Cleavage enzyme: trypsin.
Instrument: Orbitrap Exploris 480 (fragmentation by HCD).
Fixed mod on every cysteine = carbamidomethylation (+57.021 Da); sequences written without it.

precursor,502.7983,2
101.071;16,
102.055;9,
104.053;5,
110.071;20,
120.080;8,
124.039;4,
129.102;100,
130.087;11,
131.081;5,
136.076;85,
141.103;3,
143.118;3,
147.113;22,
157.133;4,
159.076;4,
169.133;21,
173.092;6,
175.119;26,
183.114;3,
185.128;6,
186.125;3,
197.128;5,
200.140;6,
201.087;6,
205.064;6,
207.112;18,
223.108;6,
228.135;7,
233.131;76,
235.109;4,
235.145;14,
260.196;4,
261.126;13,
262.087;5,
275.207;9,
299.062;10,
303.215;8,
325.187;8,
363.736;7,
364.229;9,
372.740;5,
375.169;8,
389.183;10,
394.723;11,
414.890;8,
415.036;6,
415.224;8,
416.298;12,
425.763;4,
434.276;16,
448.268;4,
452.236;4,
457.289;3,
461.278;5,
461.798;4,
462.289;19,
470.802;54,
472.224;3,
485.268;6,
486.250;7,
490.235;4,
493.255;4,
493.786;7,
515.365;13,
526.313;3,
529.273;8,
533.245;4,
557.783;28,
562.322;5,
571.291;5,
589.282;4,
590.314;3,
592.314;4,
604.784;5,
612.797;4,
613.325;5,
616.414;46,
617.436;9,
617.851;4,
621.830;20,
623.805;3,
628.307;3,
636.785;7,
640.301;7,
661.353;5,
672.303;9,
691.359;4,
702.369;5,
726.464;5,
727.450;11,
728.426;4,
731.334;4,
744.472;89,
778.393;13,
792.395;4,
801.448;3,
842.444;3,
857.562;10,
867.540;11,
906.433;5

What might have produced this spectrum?
M(+15.99)IQTVIKR (prob. 99%)

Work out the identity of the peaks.
101.071: Q immonium, 104.053: M immonium, 175.119: y1, 197.128: b2-CH4SO, 233.131: a2, 261.126: b2, 303.215: y2, 325.187: b3-CH4SO, 363.736: y6-H2O++, 364.229: y6-NH3++, 372.740: y6++, 389.183: b3, 416.298: y3, 470.802: precursor-CH4SO++, 472.224: b4-H2O, 490.235: b4, 515.365: y4, 571.291: b5-H2O, 616.414: y5, 726.464: y6-H2O, 727.450: y6-NH3, 744.472: y6, 857.562: y7
Probable second peptide in the scan: GAVSEGSLSAK [z=2] - 147.113: y1, 228.135: b3, 562.322: y6, 691.359: y7, 778.393: y8